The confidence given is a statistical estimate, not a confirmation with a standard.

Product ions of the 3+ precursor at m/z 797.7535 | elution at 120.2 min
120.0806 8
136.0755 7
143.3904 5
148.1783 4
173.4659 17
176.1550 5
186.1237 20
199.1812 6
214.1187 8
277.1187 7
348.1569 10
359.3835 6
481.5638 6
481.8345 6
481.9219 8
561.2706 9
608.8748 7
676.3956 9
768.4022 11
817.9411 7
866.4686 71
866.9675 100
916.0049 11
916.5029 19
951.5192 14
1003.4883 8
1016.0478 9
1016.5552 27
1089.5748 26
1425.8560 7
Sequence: NVFEAVPVTTGGAPIFDRPFTR
Estimated probability: 0.90
Modifications: none
Formula: C110H167N29O31
Monoisotopic mass: 2390.2383 Da
Error: +0.2 ppm
Share of listed intensity explained: 74%
Organism: Homo sapiens
Residues the ladder does not order: N1-V2, T9-D17, R18-R22
Ions assigned:
676.3956,y5
768.4022,y14++
817.9411,y15++ +V
866.4686,y16++ +P
916.0049,y17++ +V
951.5192,y18++ +A
1016.0478,y19++ +E
1089.5748,y20++ +F
214.1187,b2 +NV
561.2706,b5 +FEA
186.1237,a2
277.1187,internal FE
348.1569,internal FEA
120.0806,imm. F
866.9675,y16++ M+1
916.5029,y17++ M+1

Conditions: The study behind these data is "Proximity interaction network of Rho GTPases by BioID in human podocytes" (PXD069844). Source organism: Homo sapiens. Sample conditions: material: immortalized podocytes, streptavidin pulldown; treatment: BioID bait Rac1; genotype: nucleotide-free mutant. The digest was prepared with trypsin. Instrument used: Orbitrap Fusion.